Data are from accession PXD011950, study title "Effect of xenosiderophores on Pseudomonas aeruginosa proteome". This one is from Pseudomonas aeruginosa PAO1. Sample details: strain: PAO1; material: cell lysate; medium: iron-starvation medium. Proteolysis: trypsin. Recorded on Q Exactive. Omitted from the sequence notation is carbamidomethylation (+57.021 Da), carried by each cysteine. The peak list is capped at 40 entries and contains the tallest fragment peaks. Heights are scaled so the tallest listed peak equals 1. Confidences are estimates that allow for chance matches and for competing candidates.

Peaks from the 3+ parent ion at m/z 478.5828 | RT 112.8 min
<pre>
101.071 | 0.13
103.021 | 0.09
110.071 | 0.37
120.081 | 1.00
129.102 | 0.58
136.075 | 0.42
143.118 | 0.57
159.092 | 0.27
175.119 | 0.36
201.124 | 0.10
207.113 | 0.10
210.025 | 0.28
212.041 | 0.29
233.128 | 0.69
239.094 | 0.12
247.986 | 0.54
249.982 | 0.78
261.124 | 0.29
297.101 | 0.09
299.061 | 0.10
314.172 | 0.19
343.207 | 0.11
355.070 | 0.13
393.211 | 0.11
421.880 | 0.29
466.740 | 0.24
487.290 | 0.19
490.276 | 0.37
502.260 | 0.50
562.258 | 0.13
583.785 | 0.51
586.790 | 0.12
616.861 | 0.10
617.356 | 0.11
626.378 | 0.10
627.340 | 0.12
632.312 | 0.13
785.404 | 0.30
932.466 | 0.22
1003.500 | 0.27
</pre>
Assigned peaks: y1 = 175.119, y3 = 343.207, y4 = 490.276, y5 = 627.340, y5^2+ = 314.172, y7 = 785.404, y7^2+ = 393.211, y8 = 932.466, y8^2+ = 466.740, y9 = 1003.500, y10^2+ = 583.785, y11^2+ = 632.312, y11^3+ = 421.880, b5 = 502.260, a2 = 143.118, int(PY-CO) = 233.128, int(PY) = 261.124, Imm-H = 110.071, Imm-F = 120.081, Imm-Y = 136.075
Call: GLPYAFASHFAPR
Confidence in the match: confident, 99%
Next best: none
Organism: Pseudomonas aeruginosa